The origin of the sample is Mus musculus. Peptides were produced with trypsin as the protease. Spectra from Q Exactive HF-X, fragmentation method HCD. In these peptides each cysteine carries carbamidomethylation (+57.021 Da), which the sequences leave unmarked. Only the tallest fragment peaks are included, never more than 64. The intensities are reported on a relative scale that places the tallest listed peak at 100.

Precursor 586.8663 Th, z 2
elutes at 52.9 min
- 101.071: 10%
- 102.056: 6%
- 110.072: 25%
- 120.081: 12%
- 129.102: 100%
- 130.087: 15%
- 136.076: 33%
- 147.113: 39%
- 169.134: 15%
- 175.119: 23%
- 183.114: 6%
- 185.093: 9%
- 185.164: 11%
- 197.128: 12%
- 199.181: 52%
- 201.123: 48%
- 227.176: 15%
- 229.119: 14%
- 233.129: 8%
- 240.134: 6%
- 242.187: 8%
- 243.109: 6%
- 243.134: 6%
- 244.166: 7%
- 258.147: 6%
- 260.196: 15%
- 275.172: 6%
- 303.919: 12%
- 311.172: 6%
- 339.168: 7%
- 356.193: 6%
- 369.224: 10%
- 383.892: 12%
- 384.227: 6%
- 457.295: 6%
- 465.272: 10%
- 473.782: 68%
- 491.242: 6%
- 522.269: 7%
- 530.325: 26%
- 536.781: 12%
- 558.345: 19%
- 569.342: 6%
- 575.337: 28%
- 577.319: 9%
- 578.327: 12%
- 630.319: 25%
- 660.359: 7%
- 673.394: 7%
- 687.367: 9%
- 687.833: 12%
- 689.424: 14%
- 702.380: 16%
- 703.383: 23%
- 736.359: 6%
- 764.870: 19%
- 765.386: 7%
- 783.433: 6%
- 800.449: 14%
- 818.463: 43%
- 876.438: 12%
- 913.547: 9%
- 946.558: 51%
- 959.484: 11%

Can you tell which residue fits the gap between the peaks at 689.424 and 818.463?
The difference is 129.039, which corresponds to glutamate (E), residue mass 129.043.

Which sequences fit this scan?
  LLKENTTLLK	very strong

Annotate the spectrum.
147.11: y1, 260.20: y2, 689.42: y6, 818.46: y7, 946.56: y8, 473.78: y8^2+, 530.33: y9^2+, 227.18: b2, 800.45: b7, 913.55: b8, 129.10: y1-H2O, 130.09: y1-NH3, 242.19: y2-H2O, 558.35: y5-NH3, 465.27: y8-NH3^2+, 783.43: b7-NH3, 199.18: a2, 102.06: imm(E)

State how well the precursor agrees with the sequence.
The calculated value is m/z 586.8661, and the resulting error is +0.4 ppm.

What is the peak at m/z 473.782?
m/z 473.782 is identified as y8^2+, representing the last 8 residues (KENTTLLK), charge 2+.